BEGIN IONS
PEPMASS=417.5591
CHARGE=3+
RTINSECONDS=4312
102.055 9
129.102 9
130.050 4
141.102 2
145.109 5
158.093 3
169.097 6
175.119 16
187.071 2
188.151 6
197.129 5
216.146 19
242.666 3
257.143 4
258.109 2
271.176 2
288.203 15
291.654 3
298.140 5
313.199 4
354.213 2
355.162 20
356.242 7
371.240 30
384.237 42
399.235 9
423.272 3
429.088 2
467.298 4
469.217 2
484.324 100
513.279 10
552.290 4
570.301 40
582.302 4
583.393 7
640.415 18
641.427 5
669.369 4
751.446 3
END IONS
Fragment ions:
- y4-98, 484.324
- b3, 384.237
- b5, 570.301
- y3-98, 371.240
- int(PAEG), 355.162
- b1, 216.146
- y6-98, 640.415
- y1, 175.119
- y2, 288.203
- b4, 513.279
- E immonium, 102.055
- a3, 356.242
- y5-98, 583.393
- a1, 188.151
- int(PA), 169.097
- y6-98 M+1, 641.427
- int(PAE), 298.140
- whole tag, 145.109
- b5-18, 552.290
- b6, 669.369
- b2, 313.199
- y4, 582.302
- y1-17, 158.093
- y4^2, 291.654
- y4-98^2, 242.666
- y2-17, 271.176
- y3, 469.217
- int(PA-28), 141.102
- int(AEG), 258.109
- int(EG), 187.071
Putative peptide: (itraq4)-APAEGVLT(ph)LR
Reliability: very high
Calculated mass: 1249.6553 Da
Precursor error: +0.1 ppm
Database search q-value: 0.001
Protein's organism: Homo sapiens
Neutral mass: 1249.655 Da
Residues whose order the peaks leave open: none

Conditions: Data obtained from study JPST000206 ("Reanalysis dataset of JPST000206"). Sample: Homo sapiens. The sample: strain: HCT116; material: cells; extract: IMAC phosphopeptide enrichment; itraq mix: metastatic clone (116, 117) and non-metastatic parent clone (114, 115). Protease used: trypsin. The spectra were recorded on LTQ Orbitrap Velos.